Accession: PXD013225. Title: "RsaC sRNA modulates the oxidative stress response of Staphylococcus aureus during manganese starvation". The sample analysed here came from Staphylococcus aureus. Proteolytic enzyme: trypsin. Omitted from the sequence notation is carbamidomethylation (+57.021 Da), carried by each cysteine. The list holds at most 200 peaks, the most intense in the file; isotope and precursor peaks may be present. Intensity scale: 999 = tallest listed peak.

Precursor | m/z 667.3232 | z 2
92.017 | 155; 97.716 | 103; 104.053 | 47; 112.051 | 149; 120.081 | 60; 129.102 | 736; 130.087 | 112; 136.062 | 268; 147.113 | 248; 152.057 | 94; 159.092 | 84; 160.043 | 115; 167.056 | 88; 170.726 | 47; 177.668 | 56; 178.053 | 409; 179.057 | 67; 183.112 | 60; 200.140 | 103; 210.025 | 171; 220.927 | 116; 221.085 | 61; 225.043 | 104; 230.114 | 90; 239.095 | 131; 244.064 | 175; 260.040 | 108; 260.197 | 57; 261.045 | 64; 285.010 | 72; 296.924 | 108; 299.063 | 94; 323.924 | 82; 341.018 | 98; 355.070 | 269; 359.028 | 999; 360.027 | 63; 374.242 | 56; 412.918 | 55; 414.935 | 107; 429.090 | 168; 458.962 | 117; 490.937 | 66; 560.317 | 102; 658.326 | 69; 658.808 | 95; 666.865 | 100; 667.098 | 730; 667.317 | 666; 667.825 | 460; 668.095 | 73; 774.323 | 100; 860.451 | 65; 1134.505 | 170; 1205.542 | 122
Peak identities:
- 147.113: y1 +K
- 260.197: y2 +L
- 374.242: y3 +N
- 560.317: y4 +W
- 1134.505: y9
- 1205.542: y10 +A
- 200.140: b2 +KA
- 774.323: b7
- 129.102: y1-H2O
- 130.087: y1-NH3
- 183.112: b2-NH3
- 658.326: prec-H2O²⁺
- 658.808: prec-NH3²⁺
- 159.092: W immonium
ID: KASEDNEWNLK
Confidence in the match: very high
Modified residues: none | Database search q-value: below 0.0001 | From protein: 6-phosphogluconate dehydrogenase, decarboxylating (gnd, Q931R3) | Order not fixed by the main ion series: S3-E7